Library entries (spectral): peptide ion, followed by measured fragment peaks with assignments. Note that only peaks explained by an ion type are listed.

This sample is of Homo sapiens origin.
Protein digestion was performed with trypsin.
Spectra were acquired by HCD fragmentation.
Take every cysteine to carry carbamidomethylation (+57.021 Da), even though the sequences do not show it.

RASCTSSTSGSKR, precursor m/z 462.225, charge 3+
{175.119, 22.1} <y_1>;{267.653, 21.8} <y_5 2+>;{288.631, 5.8} <b_5 2+>;{309.173, 3.8} <y_6-H2O 2+>;{315.177, 4.3} <b_3>;
{318.178, 32.6} <y_6 2+>;{323.141, 38.8} <b_6-H2O 2+>;{361.692, 13.7} <y_7 2+>;{390.245, 6.0} <y_3>;{447.214, 5.1} <y_9-NH3 2+>;
{447.267, 52.7} <y_4>;{456.221, 19.0} <precursor-H2O 3+>;{475.209, 37.5} <b_4>;{516.291, 4.7} <y_5-H2O>;{517.276, 4.3} <y_5-NH3>;
{534.299, 100.0} <y_5>;{558.244, 12.0} <b_5-H2O>;{576.254, 33.0} <b_5>;{635.352, 53.6} <y_6>;{645.276, 18.2} <b_6-H2O>;
{663.286, 34.1} <b_6>;{722.383, 46.3} <y_7>;{732.305, 18.9} <b_7-H2O>;{750.321, 22.0} <b_7>;{809.409, 16.0} <y_8>;
{851.365, 5.1} <b_8>
Probability correct: 0.99